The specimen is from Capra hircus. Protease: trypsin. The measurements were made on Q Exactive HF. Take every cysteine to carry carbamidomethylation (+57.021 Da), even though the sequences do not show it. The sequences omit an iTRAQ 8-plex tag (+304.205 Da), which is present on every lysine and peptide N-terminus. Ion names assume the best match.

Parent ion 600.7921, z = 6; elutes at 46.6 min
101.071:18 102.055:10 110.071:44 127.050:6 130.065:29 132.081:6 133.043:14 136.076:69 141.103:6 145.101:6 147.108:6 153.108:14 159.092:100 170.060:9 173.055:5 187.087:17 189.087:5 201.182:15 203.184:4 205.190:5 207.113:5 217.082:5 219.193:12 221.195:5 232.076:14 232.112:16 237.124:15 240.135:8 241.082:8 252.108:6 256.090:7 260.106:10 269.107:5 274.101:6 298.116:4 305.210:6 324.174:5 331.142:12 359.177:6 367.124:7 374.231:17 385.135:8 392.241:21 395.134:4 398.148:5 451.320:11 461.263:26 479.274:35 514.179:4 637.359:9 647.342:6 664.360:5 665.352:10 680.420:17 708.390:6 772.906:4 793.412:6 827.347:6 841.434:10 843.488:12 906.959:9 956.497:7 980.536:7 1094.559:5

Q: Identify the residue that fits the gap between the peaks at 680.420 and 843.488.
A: Observed difference: 163.068. Matching residue: tyrosine (Y). Residue mass: 163.063.

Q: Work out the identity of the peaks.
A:
- y1 +K, 451.320
- y3 +TQ, 680.420
- y4 +Y, 843.488
- y5 +H, 980.536
- y9²⁺, 708.390
- y10²⁺ +E, 772.906
- y11²⁺ +H, 841.434
- y12²⁺ +M, 906.959
- y13²⁺ +V, 956.497
- b1 +S, 392.241
- b2 +S, 479.274
- b3 +W, 665.352
- b4 +Q, 793.412
- y8-NH3²⁺, 664.360
- b2-H2O, 461.263
- b3-H2O, 647.342
- a3, 637.359
- int(GD), 173.055
- int(DT-CO), 189.087
- int(DT), 217.082
- int(AC), 232.076
- int(CV-CO), 232.112
- int(HN), 252.108
- int(GDT-H2O), 256.090
- int(CV), 260.106
- int(MH), 269.107
- int(GDT), 274.101
- int(ACV), 331.142
- int(YAC), 395.134
- int(MHE), 398.148
- imm(Q), 101.071
- imm(E), 102.055
- imm(H), 110.071
- imm(C(cam)), 133.043
- imm(Y), 136.076
- imm(W), 159.092
- tag ion, 305.210

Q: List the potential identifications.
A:
1) SSWQEGDTYACVVMHEALHNHYTQK (confidence 99%)

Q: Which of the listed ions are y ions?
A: y1, y3, y4, y5, y9, y10, y11, y12 and y13.